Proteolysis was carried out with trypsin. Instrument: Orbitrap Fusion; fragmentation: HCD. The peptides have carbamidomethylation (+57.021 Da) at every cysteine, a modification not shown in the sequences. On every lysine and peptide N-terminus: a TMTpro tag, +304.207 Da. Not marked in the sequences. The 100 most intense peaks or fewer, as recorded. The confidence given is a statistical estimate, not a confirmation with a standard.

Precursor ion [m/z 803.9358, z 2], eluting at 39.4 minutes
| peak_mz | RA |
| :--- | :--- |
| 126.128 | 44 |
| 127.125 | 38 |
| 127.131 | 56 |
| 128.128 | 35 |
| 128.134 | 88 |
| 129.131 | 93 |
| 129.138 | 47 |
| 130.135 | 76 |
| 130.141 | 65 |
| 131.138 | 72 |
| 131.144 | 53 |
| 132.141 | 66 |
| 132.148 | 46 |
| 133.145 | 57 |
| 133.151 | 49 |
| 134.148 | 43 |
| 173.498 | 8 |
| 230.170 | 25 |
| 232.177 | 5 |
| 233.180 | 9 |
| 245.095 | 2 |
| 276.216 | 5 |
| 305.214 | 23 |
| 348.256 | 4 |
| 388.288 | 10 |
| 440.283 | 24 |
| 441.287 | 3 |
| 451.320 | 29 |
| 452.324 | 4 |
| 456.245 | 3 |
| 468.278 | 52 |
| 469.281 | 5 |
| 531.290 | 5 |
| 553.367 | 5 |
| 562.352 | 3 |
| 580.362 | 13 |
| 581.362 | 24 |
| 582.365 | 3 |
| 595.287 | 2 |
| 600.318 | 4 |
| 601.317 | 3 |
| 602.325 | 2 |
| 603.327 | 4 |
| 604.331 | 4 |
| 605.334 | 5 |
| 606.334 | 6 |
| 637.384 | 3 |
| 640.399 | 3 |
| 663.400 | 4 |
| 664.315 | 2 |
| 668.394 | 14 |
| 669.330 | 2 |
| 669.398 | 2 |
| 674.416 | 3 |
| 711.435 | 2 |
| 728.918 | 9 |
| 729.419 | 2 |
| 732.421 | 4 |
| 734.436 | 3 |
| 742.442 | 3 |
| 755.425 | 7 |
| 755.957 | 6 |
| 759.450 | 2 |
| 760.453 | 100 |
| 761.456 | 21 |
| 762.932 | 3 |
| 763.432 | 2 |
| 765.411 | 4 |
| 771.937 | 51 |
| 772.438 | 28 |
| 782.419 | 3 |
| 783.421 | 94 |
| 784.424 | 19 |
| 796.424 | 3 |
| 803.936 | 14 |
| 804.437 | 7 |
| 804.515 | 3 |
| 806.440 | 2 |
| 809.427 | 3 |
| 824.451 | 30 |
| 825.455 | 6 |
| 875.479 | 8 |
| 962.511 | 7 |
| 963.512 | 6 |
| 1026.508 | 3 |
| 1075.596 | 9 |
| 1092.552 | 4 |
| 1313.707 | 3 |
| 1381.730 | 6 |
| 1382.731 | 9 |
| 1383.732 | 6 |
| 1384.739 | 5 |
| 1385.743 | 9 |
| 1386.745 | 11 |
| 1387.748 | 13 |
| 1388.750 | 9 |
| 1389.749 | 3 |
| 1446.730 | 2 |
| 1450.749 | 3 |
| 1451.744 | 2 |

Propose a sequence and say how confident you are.
YLSDPM(+15.99)EK (prob. 99%)

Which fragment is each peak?
reporter ion 126.128, reporter ion 127.125, reporter ion 127.131, reporter ion 128.128, reporter ion 128.134, reporter ion 129.131, reporter ion 129.138, reporter ion 130.135, reporter ion 130.141, reporter ion 131.138, reporter ion 131.144, reporter ion 132.141, reporter ion 132.148, reporter ion 133.145, reporter ion 133.151, reporter ion 134.148, int. PM(+15.99) 245.095, intact tag 305.214, a1 440.283, a1 13C 441.287, y1 451.320, y1 13C 452.324, b1 468.278, b1 13C 469.281, a2 553.367, y2-H2O 562.352, y2 580.362, b2 581.362, b2 13C 582.365, a3 640.399, y3-CH4SO 663.400, b3 668.394, b3 13C 669.398, a4 755.425, y4-CH4SO 760.453, y4-CH4SO 13C 761.456, b4-H2O 765.411, p-CH4SO 2+ 771.937, p-CH4SO 2+ 13C 772.438, b4 783.421, b4 13C 784.424, p 2+ 803.936, p 2+ 13C 804.437, y4-H2O 806.440, y4 824.451, y4 13C 825.455, y5-CH4SO 875.479, y6-CH4SO 962.511, b6-CH4SO 963.512, y6 1026.508, y7-CH4SO 1075.596, b7-CH4SO 1092.552

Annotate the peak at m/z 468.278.
It is b1 at m/z 468.278: the first residue (Y), charge 1+.

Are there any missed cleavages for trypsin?
None were missed.

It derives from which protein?
Synaptoporin (Synpr, P22831), residues 210 to 217.

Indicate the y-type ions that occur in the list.
y1, y2, y4 and y6.